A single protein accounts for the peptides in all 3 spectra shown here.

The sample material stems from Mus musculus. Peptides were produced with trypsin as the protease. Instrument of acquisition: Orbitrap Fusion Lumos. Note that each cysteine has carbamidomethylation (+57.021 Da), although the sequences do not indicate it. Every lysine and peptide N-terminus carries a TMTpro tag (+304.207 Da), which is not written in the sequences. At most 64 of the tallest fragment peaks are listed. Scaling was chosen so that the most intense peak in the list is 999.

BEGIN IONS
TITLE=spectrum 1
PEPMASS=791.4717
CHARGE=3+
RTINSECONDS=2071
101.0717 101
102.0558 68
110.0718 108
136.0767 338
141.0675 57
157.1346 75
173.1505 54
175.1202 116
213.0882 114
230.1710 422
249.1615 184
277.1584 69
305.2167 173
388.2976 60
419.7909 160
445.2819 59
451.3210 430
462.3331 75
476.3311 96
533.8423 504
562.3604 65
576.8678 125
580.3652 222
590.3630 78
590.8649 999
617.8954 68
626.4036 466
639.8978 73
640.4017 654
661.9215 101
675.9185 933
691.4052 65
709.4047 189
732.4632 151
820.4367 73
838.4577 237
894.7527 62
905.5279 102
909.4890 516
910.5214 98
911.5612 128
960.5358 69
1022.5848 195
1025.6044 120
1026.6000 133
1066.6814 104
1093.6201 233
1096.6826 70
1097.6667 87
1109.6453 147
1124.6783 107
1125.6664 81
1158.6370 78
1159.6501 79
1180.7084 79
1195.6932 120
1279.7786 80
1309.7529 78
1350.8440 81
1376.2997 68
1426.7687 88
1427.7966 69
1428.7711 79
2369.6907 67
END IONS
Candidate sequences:
- KTLDNVAIAEEEK | 0.99
Assignments: immonium E = 102.0558 | intact tag = 305.2167 | b2++ = 419.7909 | y1 = 451.3210 | b3++ = 476.3311 | b4++ = 533.8423 | y2-H2O = 562.3604 | y2 = 580.3652 | b5++ = 590.8649 | b6++ = 640.4017 | b7++ = 675.9185 | y3-H2O = 691.4052 | y3 = 709.4047 | b8++ = 732.4632 | y4-H2O = 820.4367 | y4 = 838.4577 | y5 = 909.4890 | y6 = 1022.5848 | b4 = 1066.6814 | y7 = 1093.6201 | b5 = 1180.7084 | b6 = 1279.7786 | b7 = 1350.8440

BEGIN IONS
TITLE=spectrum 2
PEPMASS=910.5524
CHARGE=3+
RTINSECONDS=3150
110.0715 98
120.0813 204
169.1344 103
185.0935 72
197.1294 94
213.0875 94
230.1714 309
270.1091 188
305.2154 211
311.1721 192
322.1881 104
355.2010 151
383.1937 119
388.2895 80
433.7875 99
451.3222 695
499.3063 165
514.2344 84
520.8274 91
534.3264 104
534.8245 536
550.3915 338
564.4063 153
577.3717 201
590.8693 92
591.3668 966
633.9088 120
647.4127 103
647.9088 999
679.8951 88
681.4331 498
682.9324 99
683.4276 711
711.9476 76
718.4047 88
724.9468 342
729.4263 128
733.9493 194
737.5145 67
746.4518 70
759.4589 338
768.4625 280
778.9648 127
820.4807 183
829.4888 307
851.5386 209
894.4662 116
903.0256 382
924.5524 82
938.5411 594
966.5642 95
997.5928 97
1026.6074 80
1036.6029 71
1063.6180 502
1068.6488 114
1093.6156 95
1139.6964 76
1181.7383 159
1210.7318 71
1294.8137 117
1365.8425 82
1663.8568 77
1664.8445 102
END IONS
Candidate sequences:
- KEMALLATSLPDGIMVK | 0.90
Assignments: int. PD-CO = 185.0935 | int. PD = 213.0875 | int. PDG = 270.1091 | intact tag = 305.2154 | int. LPDG = 383.1937 | b2++ = 433.7875 | y1 = 451.3222 | b3++ = 499.3063 | int. PDGIM = 514.2344 | b4++ = 534.8245 | y2 = 550.3915 | b5++ = 591.3668 | b6++ = 647.9088 | y3 = 681.4331 | b7++ = 683.4276 | b8-H2O++ = 724.9468 | b8++ = 733.9493 | b1 = 737.5145 | b9-H2O++ = 768.4625 | y5 = 851.5386 | y6 = 966.5642 | y7 = 1063.6180 | b4 = 1068.6488 | b5 = 1181.7383 | b6 = 1294.8137 | b7 = 1365.8425

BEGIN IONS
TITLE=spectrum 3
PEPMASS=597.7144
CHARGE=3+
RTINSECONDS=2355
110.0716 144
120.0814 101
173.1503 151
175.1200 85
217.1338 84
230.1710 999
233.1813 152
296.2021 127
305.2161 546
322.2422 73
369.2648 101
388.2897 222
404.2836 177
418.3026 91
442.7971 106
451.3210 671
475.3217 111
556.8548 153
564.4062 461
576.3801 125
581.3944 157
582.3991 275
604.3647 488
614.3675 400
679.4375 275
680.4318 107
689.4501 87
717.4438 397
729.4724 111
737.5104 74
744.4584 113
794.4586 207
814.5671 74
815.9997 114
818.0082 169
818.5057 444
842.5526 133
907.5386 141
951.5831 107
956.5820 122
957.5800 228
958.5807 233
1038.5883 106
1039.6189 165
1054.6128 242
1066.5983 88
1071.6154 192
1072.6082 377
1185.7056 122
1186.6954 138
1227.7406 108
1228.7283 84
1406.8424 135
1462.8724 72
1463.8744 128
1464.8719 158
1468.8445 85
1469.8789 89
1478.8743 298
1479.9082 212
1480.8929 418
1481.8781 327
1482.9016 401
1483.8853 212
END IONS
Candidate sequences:
- KFLDDIK | 0.99
Assignments: immonium F = 120.0814 | intact tag = 305.2161 | b1++ = 369.2648 | b2++ = 442.7971 | y1 = 451.3210 | b4++ = 556.8548 | y2 = 564.4062 | b5++ = 614.3675 | y3 = 679.4375 | b1 = 737.5104 | y4 = 794.4586 | y5 = 907.5386 | y6 = 1054.6128 | b5 = 1227.7406

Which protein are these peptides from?
(E3-independent) E2 ubiquitin-conjugating enzyme UBE2O (Ube2o, Q6ZPJ3).

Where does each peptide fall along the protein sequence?
KFLDDIK (849-855), KTLDNVAIAEEEK (863-875), KEMALLATSLPDGIMVK (957-973).

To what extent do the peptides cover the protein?
Coverage by residue: 37 of 1288 (3%).